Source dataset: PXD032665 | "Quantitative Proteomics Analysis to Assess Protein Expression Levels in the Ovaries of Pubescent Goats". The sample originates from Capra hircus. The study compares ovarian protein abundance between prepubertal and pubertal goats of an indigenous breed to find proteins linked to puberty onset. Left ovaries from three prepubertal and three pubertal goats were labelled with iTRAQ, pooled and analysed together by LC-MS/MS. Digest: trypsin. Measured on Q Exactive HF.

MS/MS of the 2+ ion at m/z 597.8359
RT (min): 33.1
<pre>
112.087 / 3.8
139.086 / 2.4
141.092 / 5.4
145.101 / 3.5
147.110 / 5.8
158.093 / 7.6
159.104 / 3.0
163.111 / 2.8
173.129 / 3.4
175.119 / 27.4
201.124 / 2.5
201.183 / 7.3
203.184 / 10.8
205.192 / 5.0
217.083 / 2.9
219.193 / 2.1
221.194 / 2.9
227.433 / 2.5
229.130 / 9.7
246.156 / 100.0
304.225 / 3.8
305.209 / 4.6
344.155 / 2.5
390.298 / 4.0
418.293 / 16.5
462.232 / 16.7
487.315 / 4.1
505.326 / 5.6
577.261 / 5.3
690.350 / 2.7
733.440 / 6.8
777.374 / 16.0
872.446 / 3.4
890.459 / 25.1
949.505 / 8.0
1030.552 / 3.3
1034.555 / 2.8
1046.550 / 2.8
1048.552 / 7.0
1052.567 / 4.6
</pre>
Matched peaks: 175.119: y1, 246.156: y2, 462.232: y4, 577.261: y5, 690.350: y6, 777.374: y7, 418.293: b1, 505.326: b2, 733.440: b4, 949.505: b6, 158.093: y1-NH3, 229.130: y2-NH3, 344.155: y3-NH3, 487.315: b2-H2O, 390.298: a1, 173.129: int. SL-CO, 201.124: int. SL, 217.083: int. DT, 112.087: Imm-R-NH3
Putative peptide: [iTRAQ8plex]-LSLDTDAR
Confidence: 0.99
Modifications: an iTRAQ 8-plex tag on the N-terminus
Calculated mass: 1193.6559 Da
Error: +1.2 ppm
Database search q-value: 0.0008
Observed mass: 1193.657 Da